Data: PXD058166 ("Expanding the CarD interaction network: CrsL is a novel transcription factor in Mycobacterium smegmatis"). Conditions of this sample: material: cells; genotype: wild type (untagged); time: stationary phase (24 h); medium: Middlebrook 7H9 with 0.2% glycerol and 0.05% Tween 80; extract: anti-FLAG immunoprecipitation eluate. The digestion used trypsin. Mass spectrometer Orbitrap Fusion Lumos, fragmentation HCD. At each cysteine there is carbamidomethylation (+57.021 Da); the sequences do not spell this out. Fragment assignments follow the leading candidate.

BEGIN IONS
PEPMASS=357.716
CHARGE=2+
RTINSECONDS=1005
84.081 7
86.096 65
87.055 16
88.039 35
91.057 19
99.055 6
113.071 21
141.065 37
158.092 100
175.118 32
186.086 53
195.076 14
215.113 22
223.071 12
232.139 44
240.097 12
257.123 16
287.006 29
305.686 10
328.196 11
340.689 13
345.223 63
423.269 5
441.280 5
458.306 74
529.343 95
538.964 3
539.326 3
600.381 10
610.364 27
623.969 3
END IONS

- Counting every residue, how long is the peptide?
  A total of 7 residues.

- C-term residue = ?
  It is arginine (R).

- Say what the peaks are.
  175.118,y1
232.139,y2
345.223,y3
458.306,y4
529.343,y5
600.381,y6
186.086,b2
257.123,b3
215.113,y2-NH3
328.196,y3-NH3
441.280,y4-NH3
240.097,b3-NH3
87.055,a1
158.092,a2
86.096,imm. L/I

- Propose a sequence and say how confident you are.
  NAALIGR (prob. 0.98)

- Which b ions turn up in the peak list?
  b2 and b3.